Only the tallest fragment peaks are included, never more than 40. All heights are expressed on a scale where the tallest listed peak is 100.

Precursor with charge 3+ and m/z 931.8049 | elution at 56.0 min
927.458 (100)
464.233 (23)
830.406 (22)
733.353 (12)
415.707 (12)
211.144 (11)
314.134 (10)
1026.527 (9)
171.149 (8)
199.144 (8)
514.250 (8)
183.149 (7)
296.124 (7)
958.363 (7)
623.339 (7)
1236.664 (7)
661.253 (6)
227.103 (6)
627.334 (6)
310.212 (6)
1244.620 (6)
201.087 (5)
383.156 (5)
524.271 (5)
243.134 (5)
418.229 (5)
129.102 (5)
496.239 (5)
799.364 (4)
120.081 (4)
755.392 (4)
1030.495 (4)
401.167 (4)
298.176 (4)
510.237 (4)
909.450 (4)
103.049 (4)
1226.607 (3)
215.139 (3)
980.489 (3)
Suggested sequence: EAEALLQSMGLTPESPIVPPPMSPSSK
How sure: firm
Runners-up: none
Elemental formula: C122H201N29O41S2 | Monoisotopic mass: 2792.3976 Da | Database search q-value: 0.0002 | Protein: Isoform 2B of Cytoplasmic dynein 1 intermediate chain 2 (DYNC1I2, Q13409-2) | Precursor neutral mass: 2792.393 Da | Order not fixed by the main ion series: E1-A2, E3-A4, S8-G10, L11-T12, P13-S15, P16-I17, P21-S23, P24-K27
Labelled peaks:
y4 418.229
y7 733.353
y8 830.406
y8^2+ 415.707
y9 927.458
y9^2+ 464.233
y10 1026.527
y12 1236.664
b2 201.087
b4 401.167
b5 514.250
b6 627.334
b7 755.392
b10 1030.495
b12 1244.620
y1-18 129.102
y9-18 909.450
b4-18 383.156
b5-18 496.239
b12-18 1226.607
int PI-28 183.149
int PI 211.144
int LT 215.139
int PE 227.103
int PES-18 296.124
int SPI 298.176
int PIV 310.212
int PES 314.134
int PPPMS 510.237
int PESPI 524.271
int PESPIV 623.339

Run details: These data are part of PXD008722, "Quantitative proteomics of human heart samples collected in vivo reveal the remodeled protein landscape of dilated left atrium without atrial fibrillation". Sample from Homo sapiens. Sample conditions: material: right atrium biopsy; clinical group: mitral valve regurgitation; fraction: 4. Protease used: trypsin. Instrument used: Q Exactive. Fragmentation used: HCD.